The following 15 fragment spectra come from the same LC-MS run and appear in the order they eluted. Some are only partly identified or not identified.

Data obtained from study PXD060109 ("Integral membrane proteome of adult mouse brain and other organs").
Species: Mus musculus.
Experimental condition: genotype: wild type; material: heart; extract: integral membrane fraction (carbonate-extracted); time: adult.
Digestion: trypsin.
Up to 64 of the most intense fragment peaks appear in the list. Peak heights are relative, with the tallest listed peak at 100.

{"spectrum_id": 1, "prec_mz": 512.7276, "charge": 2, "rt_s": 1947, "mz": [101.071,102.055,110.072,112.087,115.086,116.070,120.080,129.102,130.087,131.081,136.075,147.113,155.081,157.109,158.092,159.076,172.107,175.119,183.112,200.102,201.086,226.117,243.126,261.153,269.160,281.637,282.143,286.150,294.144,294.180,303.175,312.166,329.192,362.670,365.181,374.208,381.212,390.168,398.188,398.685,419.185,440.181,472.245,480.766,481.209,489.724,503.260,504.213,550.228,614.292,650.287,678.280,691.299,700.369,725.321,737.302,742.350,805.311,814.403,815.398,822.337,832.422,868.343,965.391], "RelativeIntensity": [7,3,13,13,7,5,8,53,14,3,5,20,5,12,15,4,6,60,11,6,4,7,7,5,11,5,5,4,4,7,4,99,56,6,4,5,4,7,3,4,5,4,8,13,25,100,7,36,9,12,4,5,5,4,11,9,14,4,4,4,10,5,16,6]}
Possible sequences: {"RMMMQS[Formyl]GR": "85%"}
Precursor mass error: -0.6 ppm; Matched intensity: 23%; Neutral mass: 1023.441 Da
Fragment matches:
| m/z | ion |
|---|---|
| 175.119 | y1 |
| 504.213 | parent-NH3(2+) |
| 868.343 | y7 |
| 158.092 | y1-NH3 |
| 112.087 | immonium R-NH3 |
| 157.109 | y1-H2O |
| 550.228 | b4 |
| 737.302 | y6 |
| 101.071 | immonium Q |
| 419.185 | b3 |
| 678.280 | b5 |
| 650.287 | a5 |

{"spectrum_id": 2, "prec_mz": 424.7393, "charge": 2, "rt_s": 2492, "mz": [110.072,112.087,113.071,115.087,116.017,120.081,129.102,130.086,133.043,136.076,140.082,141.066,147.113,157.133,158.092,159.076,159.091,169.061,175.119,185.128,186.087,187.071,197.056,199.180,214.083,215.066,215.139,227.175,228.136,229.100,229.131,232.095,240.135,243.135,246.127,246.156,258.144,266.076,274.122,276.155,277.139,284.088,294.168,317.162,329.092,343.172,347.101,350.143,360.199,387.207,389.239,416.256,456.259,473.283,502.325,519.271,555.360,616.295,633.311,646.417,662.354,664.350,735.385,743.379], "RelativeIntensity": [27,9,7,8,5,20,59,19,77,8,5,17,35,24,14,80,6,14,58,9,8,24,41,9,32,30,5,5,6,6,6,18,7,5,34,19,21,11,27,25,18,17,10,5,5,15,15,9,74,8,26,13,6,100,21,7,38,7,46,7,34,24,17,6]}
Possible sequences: {"LASSLTT[Formyl]K": "40%"}
Neutral mass: 847.464 Da
Fragment matches:
| m/z | ion |
|---|---|
| 129.102 | y1-H2O |
| 147.113 | y1 |
| 276.155 | y2 |
| 664.350 | y6 |
| 157.133 | a2 |
| 258.144 | y2-H2O |
| 130.086 | y1-NH3 |
| 735.385 | y7 |
| 185.128 | b2 |

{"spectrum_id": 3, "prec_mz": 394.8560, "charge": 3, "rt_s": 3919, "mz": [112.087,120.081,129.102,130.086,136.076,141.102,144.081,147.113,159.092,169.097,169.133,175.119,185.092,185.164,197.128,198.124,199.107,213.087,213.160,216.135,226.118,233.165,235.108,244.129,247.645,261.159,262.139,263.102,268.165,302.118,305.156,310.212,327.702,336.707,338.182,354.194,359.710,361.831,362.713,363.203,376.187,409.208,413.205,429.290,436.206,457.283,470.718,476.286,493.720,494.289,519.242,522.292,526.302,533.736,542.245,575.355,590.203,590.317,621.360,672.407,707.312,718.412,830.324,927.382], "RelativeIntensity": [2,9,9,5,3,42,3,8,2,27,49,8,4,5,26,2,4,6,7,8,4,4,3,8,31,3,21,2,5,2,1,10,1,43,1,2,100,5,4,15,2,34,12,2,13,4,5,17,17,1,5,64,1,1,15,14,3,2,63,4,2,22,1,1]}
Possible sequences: {"VPDFS[Formyl]DYRR": "90%"}
Precursor mass error: -0.3 ppm; Matched intensity: 23%; Neutral mass: 1181.546 Da
Fragment matches:
| m/z | ion |
|---|---|
| 169.133 | a2 |
| 247.645 | y3(2+) |
| 197.128 | b2 |
| 493.720 | y7(2+) |
| 542.245 | y8(2+) |
| 436.206 | y6(2+) |
| 120.081 | immonium F |
| 175.119 | y1 |
| 361.831 | y8(3+) |
| 136.076 | immonium Y |
| 112.087 | immonium R-NH3 |
| 707.312 | y5-NH3 |
| 305.156 | y4(2+) |
| 533.736 | y8-NH3(2+) |

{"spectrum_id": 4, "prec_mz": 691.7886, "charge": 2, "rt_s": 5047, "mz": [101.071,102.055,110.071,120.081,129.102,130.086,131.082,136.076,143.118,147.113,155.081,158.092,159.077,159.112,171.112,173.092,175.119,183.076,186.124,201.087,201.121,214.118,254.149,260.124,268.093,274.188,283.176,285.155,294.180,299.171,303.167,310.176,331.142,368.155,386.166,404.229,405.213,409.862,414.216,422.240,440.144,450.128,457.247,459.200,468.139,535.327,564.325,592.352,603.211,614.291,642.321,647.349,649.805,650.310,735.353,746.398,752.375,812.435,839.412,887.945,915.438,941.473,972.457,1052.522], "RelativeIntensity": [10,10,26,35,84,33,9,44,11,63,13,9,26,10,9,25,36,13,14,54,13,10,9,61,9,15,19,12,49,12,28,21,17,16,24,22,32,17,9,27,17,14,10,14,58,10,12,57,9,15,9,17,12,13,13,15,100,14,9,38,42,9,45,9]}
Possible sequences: {"TGTC[Trioxidation]GYC[Carbamidomethyl]GLQFK": "90%"}
Precursor mass error: -1.1 ppm; Matched intensity: 56%; Neutral mass: 1381.563 Da
Fragment matches:
| m/z | ion |
|---|---|
| 752.375 | y6 |
| 129.102 | y1-H2O |
| 147.113 | y1 |
| 260.124 | b3 |
| 468.139 | b5 |
| 294.180 | y2 |
| 972.457 | y8 |
| 136.076 | immonium Y |
| 915.438 | y7 |
| 120.081 | immonium F |
| 130.086 | y1-NH3 |
| 405.213 | y3-NH3 |
| 422.240 | y3 |
| 159.077 | b2 |
| 404.229 | y3-H2O |
| 440.144 | a5 |
| 331.142 | int. C[Carbamidomethyl]GL |
| 450.128 | b5-H2O |
| 459.200 | int. C[Carbamidomethyl]GLQ |
| 735.353 | y6-NH3 |
| 299.171 | int. GLQ |
| 143.118 | int. GL-CO |
| 535.327 | y4 |
| 101.071 | immonium Q |
| 131.082 | a2 |
| 171.112 | int. GL |

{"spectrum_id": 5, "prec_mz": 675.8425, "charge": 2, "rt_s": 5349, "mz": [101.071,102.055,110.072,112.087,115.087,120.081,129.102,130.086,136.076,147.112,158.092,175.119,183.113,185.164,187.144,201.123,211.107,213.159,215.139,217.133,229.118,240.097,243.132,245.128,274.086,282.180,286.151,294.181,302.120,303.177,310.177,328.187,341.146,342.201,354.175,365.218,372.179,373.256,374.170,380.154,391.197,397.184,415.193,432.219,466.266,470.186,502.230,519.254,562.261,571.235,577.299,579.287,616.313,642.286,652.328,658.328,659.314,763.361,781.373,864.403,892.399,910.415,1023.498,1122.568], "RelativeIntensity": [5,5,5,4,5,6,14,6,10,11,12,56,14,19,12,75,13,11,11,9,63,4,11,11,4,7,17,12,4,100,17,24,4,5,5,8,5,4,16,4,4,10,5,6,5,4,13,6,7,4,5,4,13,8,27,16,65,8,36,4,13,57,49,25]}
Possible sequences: {"EVVLEEGT[Formyl]TAFK": "85%"}
Precursor mass error: -0.8 ppm; Matched intensity: 53%; Neutral mass: 1349.670 Da
Fragment matches:
| m/z | ion |
|---|---|
| 201.123 | a2 |
| 229.118 | b2 |
| 910.415 | y8 |
| 1023.498 | y9 |
| 781.373 | y7 |
| 652.328 | y6 |
| 1122.568 | y10 |
| 328.187 | b3 |
| 185.164 | int. VL-CO |
| 310.177 | b3-H2O |
| 129.102 | y1-H2O |
| 211.107 | b2-H2O |
| 892.399 | y8-H2O |
| 294.181 | y2 |
| 213.159 | int. VL |
| 215.139 | int. LE-CO |
| 243.132 | int. LE |
| 147.112 | y1 |
| 763.361 | y7-H2O |
| 365.218 | y3 |
| 130.086 | y1-NH3 |
| 120.081 | immonium F |
| 102.055 | a1 |
| 466.266 | y4 |
| 372.179 | int. LEE |
| 577.299 | y5-H2O |
| 342.201 | int. VLE |

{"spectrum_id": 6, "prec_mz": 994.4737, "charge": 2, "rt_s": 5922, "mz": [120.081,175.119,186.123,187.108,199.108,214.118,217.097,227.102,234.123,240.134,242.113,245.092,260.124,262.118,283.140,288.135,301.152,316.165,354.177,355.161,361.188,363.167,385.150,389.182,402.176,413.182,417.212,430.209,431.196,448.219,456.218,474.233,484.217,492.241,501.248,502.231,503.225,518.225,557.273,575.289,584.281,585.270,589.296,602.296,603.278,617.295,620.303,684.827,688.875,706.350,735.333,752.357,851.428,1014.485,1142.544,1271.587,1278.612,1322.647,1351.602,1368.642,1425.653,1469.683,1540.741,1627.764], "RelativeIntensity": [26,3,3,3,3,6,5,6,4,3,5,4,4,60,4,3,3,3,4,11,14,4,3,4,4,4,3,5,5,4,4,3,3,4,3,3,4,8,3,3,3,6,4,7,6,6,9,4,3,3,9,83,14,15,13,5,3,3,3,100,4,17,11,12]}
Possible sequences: {"FNVSATPEQYVPYS[Formyl]TTR": "40%", "FNVSATPEQYVPYST[Formyl]TR": "25%", "FNVSATPEQYVPYSTT[Formyl]R": "25%"}
Neutral mass: 1986.933 Da
Fragment matches under the best match:
| m/z | ion |
|---|---|
| 1368.642 | y11 |
| 752.357 | y6 |
| 262.118 | b2 |
| 120.081 | immonium F |
| 1469.683 | y12 |
| 1014.485 | y8 |
| 851.428 | y7 |
| 361.188 | b3 |
| 1142.544 | y9 |
| 1627.764 | y14 |
| 355.161 | int. PEQ |
| 1540.741 | y13 |
| 735.333 | y6-NH3 |
| 620.303 | b6 |
| 518.225 | int. PEQY |
| 602.296 | b6-H2O |
| 617.295 | int. PEQYV |
| 214.118 | int. NV |
| 227.102 | int. PE |
| 603.278 | b6-NH3 |
| 430.209 | b4-H2O |
| 1271.587 | y10 |
| 431.196 | b4-NH3 |
| 242.113 | int. SAT-H2O |
| 492.241 | y4 |
| 260.124 | int. SAT |
| 245.092 | b2-NH3 |
| 234.123 | a2 |
| 448.219 | b4 |
| 684.827 | y11(2+) |
| 283.140 | int. NVS-H2O |
| 187.108 | int. VS |
| 502.231 | b5-NH3 |
| 301.152 | int. NVS |
| 199.108 | int. TP |
| 186.123 | int. NV-CO |
| 474.233 | y4-H2O |
| 501.248 | b5-H2O |
| 1351.602 | y11-NH3 |
| 175.119 | y1 |

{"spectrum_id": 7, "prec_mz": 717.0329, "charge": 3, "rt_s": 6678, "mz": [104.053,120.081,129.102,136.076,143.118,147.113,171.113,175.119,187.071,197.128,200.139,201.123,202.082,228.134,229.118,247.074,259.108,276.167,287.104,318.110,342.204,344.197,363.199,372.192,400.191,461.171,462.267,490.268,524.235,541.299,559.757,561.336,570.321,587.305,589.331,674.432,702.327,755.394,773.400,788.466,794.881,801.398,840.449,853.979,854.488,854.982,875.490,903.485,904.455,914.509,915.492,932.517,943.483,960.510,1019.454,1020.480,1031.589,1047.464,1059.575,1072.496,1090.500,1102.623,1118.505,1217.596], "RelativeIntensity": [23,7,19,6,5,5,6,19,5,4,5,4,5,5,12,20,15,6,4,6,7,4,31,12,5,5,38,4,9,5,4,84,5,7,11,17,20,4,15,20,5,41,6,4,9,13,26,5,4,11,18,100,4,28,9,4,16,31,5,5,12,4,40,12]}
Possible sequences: {"KTES[Formyl]IDVMDAVGSNIVVSTR": "55%", "KT[Formyl]ESIDVMDAVGSNIVVSTR": "30%"}
Neutral mass: 2148.077 Da
Fragment matches under the best match:
| m/z | ion |
|---|---|
| 932.517 | y9 |
| 561.336 | y5 |
| 801.398 | b7 |
| 1118.505 | b10 |
| 462.267 | y4 |
| 363.199 | y3 |
| 1047.464 | b9 |
| 875.490 | y8 |
| 104.053 | immonium M |
| 702.327 | b6 |
| 247.074 | int. MD |
| 788.466 | y7 |
| 175.119 | y1 |
| 915.492 | y9-NH3 |
| 1031.589 | y10 |
| 773.400 | a7 |
| 229.118 | int. S[Formyl]I |
| 914.509 | y9-H2O |
| 524.235 | b9(2+) |
| 587.305 | b5 |
| 276.167 | y2 |
| 318.110 | int. MDA |
| 171.113 | int. AV |
| 200.139 | int. NI-CO |
| 461.171 | int. DVMD |
| 143.118 | int. AV-CO |
| 794.881 | b15(2+) |
| 202.082 | int. SN |
| 187.071 | int. DA |
| 228.134 | int. NI |
| 201.123 | int. S[Formyl]I-CO |
| 559.757 | b10(2+) |
| 1102.623 | y11 |

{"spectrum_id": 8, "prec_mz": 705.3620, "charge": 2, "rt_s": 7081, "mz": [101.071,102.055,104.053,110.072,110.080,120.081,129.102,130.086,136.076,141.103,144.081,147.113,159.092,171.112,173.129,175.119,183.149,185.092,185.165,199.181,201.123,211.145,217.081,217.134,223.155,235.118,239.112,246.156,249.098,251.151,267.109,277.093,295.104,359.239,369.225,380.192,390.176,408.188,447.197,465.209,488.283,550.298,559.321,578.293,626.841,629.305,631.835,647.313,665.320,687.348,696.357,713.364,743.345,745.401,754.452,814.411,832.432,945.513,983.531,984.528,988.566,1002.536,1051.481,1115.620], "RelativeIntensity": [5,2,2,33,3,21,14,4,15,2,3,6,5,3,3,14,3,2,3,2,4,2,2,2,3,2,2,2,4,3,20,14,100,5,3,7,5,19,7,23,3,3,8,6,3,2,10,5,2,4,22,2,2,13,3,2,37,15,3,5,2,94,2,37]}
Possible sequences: {"[Formyl]-EHLGLSWAELAR": "90%"}
Precursor mass error: -0.3 ppm; Matched intensity: 80%; Neutral mass: 1408.709 Da
Fragment matches:
| m/z | ion |
|---|---|
| 295.104 | b2 |
| 1002.536 | y9 |
| 1115.620 | y10 |
| 832.432 | y7 |
| 110.072 | immonium H |
| 465.209 | b4 |
| 696.357 | parent-H2O(2+) |
| 267.109 | a2 |
| 408.188 | b3 |
| 945.513 | y8 |
| 277.093 | b2-H2O |
| 175.119 | y1 |
| 745.401 | y6 |
| 559.321 | y5 |
| 380.192 | a3 |
| 447.197 | b4-H2O |
| 578.293 | b5 |
| 647.313 | b6-H2O |
| 159.092 | immonium W |
| 984.528 | y9-H2O |
| 359.239 | y3 |
| 390.176 | b3-H2O |
| 201.123 | int. LS |
| 626.841 | y11(2+) |
| 173.129 | int. LS-CO |
| 488.283 | y4 |
| 171.112 | int. LG |
| 251.151 | int. HL |
| 223.155 | int. HL-CO |
| 550.298 | a5 |
| 665.320 | b6 |
| 102.055 | immonium E |
| 246.156 | y2 |
| 814.411 | y7-H2O |
| 1051.481 | b9 |

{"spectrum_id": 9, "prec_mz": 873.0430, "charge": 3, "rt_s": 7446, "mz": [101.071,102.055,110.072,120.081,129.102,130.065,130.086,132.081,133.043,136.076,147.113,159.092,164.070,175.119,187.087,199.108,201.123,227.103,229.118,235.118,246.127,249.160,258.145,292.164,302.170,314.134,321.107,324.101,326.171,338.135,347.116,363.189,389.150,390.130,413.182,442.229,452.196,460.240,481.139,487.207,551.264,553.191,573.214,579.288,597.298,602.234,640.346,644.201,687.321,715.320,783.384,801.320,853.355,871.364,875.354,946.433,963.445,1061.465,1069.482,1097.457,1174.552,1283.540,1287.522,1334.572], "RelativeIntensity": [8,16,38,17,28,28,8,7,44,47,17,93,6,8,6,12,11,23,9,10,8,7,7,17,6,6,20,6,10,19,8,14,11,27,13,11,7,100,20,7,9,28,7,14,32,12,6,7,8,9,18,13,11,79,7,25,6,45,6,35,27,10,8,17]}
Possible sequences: {"[Formyl]-YEC[Carbamidomethyl]YKVPEWC[Carbamidomethyl]LDYWHPSEK": "80%"}
Neutral mass: 2616.107 Da
Fragment matches:
| m/z | ion |
|---|---|
| 460.240 | y4 |
| 159.092 | immonium W |
| 871.364 | b6 |
| 136.076 | immonium Y |
| 1061.465 | y8 |
| 133.043 | immonium C(cam) |
| 110.072 | immonium H |
| 1097.457 | b8 |
| 597.298 | y5 |
| 129.102 | y1-H2O |
| 1174.552 | y9 |
| 946.433 | y7 |
| 227.103 | int. PE |
| 481.139 | b3 |
| 321.107 | b2 |
| 783.384 | y6 |
| 1334.572 | y10 |
| 292.164 | int. YK |
| 147.113 | y1 |
| 102.055 | immonium E |
| 579.288 | y5-H2O |
| 363.189 | y3 |
| 801.320 | int. PEWC[Carbamidomethyl]LD |
| 413.182 | int. PEW |
| 602.234 | int. DYWH |
| 199.108 | int. PE-CO |
| 389.150 | int. C[Carbamidomethyl]LD |
| 201.123 | int. LD-CO |
| 853.355 | b6-H2O |
| 442.229 | y4-H2O |
| 1283.540 | b9 |
| 235.118 | int. HP |
| 326.171 | int. VPE |
| 551.264 | int. C[Carbamidomethyl]YKV |
| 229.118 | int. LD |
| 130.086 | y1-NH3 |
| 347.116 | int. WC[Carbamidomethyl] |
| 644.201 | b4 |
| 573.214 | int. PEWC[Carbamidomethyl] |
| 258.145 | y2-H2O |
| 452.196 | int. C[Carbamidomethyl]YK |
| 487.207 | int. YWH |
| 324.101 | int. C[Carbamidomethyl]Y |
| 164.070 | a1 |
| 314.134 | int. PSE |

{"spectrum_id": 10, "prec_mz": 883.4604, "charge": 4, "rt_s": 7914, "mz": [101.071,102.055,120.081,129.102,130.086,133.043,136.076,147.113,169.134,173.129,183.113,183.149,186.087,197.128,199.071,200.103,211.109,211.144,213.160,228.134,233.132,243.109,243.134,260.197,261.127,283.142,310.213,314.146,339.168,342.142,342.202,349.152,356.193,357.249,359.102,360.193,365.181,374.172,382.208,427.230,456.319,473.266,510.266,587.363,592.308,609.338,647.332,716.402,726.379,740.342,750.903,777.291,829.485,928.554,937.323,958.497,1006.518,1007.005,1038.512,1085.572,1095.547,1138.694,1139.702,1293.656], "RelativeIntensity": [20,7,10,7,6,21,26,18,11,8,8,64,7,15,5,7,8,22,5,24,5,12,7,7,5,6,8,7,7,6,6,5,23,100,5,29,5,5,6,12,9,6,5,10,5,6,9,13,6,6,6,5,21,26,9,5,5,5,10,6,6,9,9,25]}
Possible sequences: no peptide assigned
Neutral mass: 3529.812 Da

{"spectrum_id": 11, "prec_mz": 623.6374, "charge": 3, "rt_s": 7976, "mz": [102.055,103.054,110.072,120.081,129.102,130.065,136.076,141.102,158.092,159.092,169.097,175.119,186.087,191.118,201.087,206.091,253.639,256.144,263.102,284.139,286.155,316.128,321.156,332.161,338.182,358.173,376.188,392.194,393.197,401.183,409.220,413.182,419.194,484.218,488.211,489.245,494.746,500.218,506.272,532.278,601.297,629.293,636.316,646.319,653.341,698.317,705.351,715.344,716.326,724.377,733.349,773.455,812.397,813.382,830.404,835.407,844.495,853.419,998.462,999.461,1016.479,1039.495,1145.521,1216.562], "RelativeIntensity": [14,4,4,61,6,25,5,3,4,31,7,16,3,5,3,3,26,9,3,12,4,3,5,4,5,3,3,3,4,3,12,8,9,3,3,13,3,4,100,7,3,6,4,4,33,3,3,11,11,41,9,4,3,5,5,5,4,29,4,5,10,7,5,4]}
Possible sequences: {"[Formyl]-KFDLNSPWEAFPAYR": "80%"}
Neutral mass: 1867.890 Da
Fragment matches:
| m/z | ion |
|---|---|
| 506.272 | y4 |
| 120.081 | immonium F |
| 724.377 | y6 |
| 653.341 | y5 |
| 159.092 | immonium W |
| 853.419 | y7 |
| 253.639 | y4(2+) |
| 175.119 | y1 |
| 102.055 | immonium E |
| 489.245 | y4-NH3 |
| 284.139 | int. PW |
| 409.220 | y3 |
| 716.326 | b6-NH3 |
| 715.344 | b6-H2O |
| 1016.479 | b8 |
| 733.349 | b6 |
| 256.144 | int. PW-CO |
| 419.194 | b3 |
| 413.182 | int. PWE |
| 1039.495 | y8 |
| 532.278 | b4 |
| 169.097 | int. PA |
| 129.102 | a1 |
| 629.293 | b5-NH3 |
| 136.076 | immonium Y |
| 830.404 | b7 |
| 1145.521 | b9 |
| 835.407 | y7-H2O |
| 338.182 | y2 |
| 321.156 | y2-NH3 |
| 999.461 | b8-NH3 |
| 813.382 | b7-NH3 |
| 1216.562 | b10 |
| 158.092 | y1-NH3 |
| 332.161 | int. PAY |
| 636.316 | y5-NH3 |
| 646.319 | b5 |
| 286.155 | b2-H2O |
| 263.102 | int. FD |
| 401.183 | b3-H2O |
| 201.087 | int. EA |
| 358.173 | b6-H2O(2+) |
| 141.102 | int. PA-CO |
| 392.194 | y3-NH3 |
| 812.397 | b7-H2O |
| 376.188 | int. FDL |
| 316.128 | int. WE |
| 484.218 | int. PWEA |
| 705.351 | a6 |

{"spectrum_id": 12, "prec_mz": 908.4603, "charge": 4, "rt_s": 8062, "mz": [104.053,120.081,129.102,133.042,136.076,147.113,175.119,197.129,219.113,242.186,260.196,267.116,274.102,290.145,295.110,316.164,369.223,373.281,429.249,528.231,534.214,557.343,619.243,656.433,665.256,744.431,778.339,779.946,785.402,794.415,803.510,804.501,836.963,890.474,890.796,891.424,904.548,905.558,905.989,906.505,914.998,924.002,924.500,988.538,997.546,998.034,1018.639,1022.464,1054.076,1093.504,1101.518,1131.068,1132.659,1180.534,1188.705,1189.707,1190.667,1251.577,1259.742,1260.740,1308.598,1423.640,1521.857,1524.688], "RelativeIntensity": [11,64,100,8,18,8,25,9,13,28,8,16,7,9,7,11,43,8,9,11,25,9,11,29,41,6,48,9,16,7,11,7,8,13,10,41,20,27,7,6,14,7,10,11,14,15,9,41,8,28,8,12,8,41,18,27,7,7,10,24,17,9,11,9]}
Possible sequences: {"LKPAFIKPYGTVTAANSSFLTDGASAMLIMS[Formyl]EDR": "85%"}
Precursor mass error: +0.3 ppm; Matched intensity: 54%; Neutral mass: 3629.812 Da
Fragment matches:
| m/z | ion |
|---|---|
| 120.081 | immonium F |
| 778.339 | y6 |
| 665.256 | y5 |
| 1180.534 | y10 |
| 1022.464 | y8 |
| 891.424 | y7 |
| 1093.504 | y9 |
| 242.186 | b2 |
| 175.119 | y1 |
| 534.214 | y4 |
| 136.076 | immonium Y |
| 1308.598 | y12 |
| 914.998 | b18-H2O(2+) |
| 997.546 | b19(2+) |
| 219.113 | int. AF |
| 316.164 | int. PAF |
| 104.053 | immonium M |
| 988.538 | b19-H2O(2+) |
| 924.500 | b18(2+) 13C |
| 197.129 | b4-NH3(2+) |
| 779.946 | b15(2+) |
| 1524.688 | y14 |
| 1423.640 | y13 |
| 557.343 | b5 |
| 290.145 | y2 |
| 429.249 | int. PAFI |
| 1054.076 | b20(2+) |
| 836.963 | b16(2+) |
| 274.102 | int. TDG |
| 1251.577 | y11 |
| 924.002 | b18(2+) |
| 744.431 | b14(2+) |

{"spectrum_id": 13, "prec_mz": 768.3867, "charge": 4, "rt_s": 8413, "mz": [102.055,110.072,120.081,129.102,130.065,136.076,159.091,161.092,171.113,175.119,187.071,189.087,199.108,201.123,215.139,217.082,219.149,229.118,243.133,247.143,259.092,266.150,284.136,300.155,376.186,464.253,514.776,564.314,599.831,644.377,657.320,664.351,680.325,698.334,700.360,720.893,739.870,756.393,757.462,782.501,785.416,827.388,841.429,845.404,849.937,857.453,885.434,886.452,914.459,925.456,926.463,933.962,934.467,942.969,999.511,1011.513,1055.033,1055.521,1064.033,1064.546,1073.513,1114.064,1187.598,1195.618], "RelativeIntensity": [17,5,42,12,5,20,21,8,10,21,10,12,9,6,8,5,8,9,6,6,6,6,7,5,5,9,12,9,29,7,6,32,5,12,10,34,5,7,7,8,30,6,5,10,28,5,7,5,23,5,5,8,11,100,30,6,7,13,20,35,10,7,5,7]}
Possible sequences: {"TS[Formyl]PTPSVFVELGEEELEAVTARPEAVER": "25%", "TSPTPS[Formyl]VFVELGEEELEAVTARPEAVER": "20%", "TSPT[Formyl]PSVFVELGEEELEAVTARPEAVER": "15%", "[Formyl]-TSPTPSVFVELGEEELEAVTARPEAVER": "15%"}
Neutral mass: 3069.518 Da
Fragment matches under the best match:
| m/z | ion |
|---|---|
| 942.969 | y17(2+) |
| 120.081 | immonium F |
| 720.893 | y13(2+) |
| 664.351 | y12(2+) |
| 785.416 | y14(2+) |
| 999.511 | y18(2+) |
| 599.831 | y11(2+) |
| 849.937 | y15(2+) |
| 914.459 | y16(2+) |
| 175.119 | y1 |
| 1064.033 | y19(2+) |
| 102.055 | immonium E |
| 514.776 | y9(2+) |
| 189.087 | a2 |
| 698.334 | b7 |
| 934.467 | y17-H2O(2+) 13C |
| 171.113 | int. LG |
| 845.404 | b8 |
| 1073.513 | b10 |
| 187.071 | int. GE |
| 700.360 | y6 |
| 564.314 | y10(2+) |
| 229.118 | int. VE |
| 464.253 | y8(2+) |
| 199.108 | int. PT |
| 215.139 | int. EL-CO |
| 219.149 | int. VF-CO |
| 933.962 | y17-H2O(2+) |
| 1055.033 | y19-H2O(2+) |
| 827.388 | b8-H2O |
| 243.133 | int. EL |
| 259.092 | int. EE |
| 201.123 | int. VT |
| 1011.513 | y9-NH3 |
| 247.143 | int. VF |
| 680.325 | b7-H2O |
| 841.429 | y15-NH3(2+) |
| 926.463 | b9-H2O |
| 300.155 | int. ELG |
| 376.186 | int. FVE |
| 217.082 | b2 |

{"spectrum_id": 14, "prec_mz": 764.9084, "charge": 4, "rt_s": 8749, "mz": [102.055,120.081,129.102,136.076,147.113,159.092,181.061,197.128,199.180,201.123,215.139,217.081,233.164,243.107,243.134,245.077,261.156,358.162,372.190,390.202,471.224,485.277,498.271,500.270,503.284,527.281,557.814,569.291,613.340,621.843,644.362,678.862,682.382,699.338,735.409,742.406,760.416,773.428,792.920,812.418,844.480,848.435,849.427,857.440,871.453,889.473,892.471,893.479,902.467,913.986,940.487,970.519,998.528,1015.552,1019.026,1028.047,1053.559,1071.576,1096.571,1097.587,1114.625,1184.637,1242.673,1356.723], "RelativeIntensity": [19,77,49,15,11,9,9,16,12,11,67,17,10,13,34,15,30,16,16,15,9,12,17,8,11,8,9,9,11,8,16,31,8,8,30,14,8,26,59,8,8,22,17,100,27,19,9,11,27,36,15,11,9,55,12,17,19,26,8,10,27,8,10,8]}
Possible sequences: {"ELFLKEEIS[Formyl]LLEDLNQVIENRLENK": "85%"}
Precursor mass error: -1.1 ppm; Matched intensity: 78%; Neutral mass: 3055.604 Da
Fragment matches:
| m/z | ion |
|---|---|
| 857.440 | y14(2+) |
| 120.081 | immonium F |
| 215.139 | a2 |
| 792.920 | y13(2+) |
| 1015.552 | y8 |
| 129.102 | y1-H2O |
| 913.986 | y15(2+) |
| 243.134 | b2 |
| 678.862 | y11(2+) |
| 735.409 | y12(2+) |
| 261.156 | y2 |
| 871.453 | b7-H2O |
| 902.467 | y7 |
| 1114.625 | y9 |
| 773.428 | y6 |
| 848.435 | y14-H2O(2+) |
| 889.473 | b7 |
| 102.055 | a1 |
| 217.081 | int. ED-CO |
| 1028.047 | y17(2+) |
| 372.190 | b3-H2O |
| 358.162 | int. EIS[Formyl] |
| 245.077 | int. ED |
| 390.202 | b3 |
| 742.406 | b6-H2O |
| 243.107 | int. NQ |
| 485.277 | b4-H2O |
| 1019.026 | y17-H2O(2+) |
| 503.284 | b4 |
| 147.113 | y1 |
| 970.519 | y16(2+) |
| 613.340 | y10-NH3(2+) |
| 1097.587 | y9-NH3 |
| 1242.673 | y10 |
| 998.528 | y8-NH3 |
| 557.814 | y9(2+) |
| 760.416 | b6 |
| 1356.723 | y11 |
| 621.843 | y10(2+) |
| 500.270 | int. LKEE |

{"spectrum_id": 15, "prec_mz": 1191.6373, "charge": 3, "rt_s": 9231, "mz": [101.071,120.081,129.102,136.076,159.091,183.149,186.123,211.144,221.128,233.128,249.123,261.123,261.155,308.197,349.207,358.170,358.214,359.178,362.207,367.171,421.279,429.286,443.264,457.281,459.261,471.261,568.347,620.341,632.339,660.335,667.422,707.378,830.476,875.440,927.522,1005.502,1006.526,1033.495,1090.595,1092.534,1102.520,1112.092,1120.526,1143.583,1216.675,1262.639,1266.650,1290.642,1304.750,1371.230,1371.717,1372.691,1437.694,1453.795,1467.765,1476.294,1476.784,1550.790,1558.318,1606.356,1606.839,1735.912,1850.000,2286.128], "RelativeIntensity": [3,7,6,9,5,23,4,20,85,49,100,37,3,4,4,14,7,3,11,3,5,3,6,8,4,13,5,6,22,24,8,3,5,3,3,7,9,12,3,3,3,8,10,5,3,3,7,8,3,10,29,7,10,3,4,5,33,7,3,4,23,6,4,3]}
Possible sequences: {"TFIPYPLPLFVYSWIGKLFGLS[Formyl]PFEPWTTK": "35%"}
Neutral mass: 3571.890 Da
Fragment matches:
| m/z | ion |
|---|---|
| 249.123 | b2 |
| 221.128 | a2 |
| 233.128 | int. PY-CO |
| 261.123 | int. PY |
| 183.149 | int. IP-CO |
| 632.339 | y5 |
| 211.144 | int. IP |
| 471.261 | int. IPYP |
| 362.207 | b3 |
| 1120.526 | y9 |
| 1437.694 | y12 |
| 1371.230 | y23(2+) |
| 136.076 | immonium Y |
| 1290.642 | y11 |
| 667.422 | int. PLPLFV |
| 457.281 | int. PLFV |
| 358.214 | int. FIP |
| 1005.502 | y8 |
| 1550.790 | y13 |
| 120.081 | immonium F |
| 1735.912 | y15 |
| 129.102 | y1-H2O |
| 620.341 | int. PLFVY |
| 421.279 | int. PLPL |
| 159.091 | immonium W |
| 568.347 | int. PLPLF |
| 1476.294 | y25(2+) |
| 186.123 | int. GK |
| 349.207 | y3 |
| 1467.765 | y25-NH3(2+) |
| 459.261 | b4 |
| 308.197 | int. PLP |
| 1606.356 | y27(2+) |
| 707.378 | int. PLFVYS |
| 1102.520 | y9-H2O |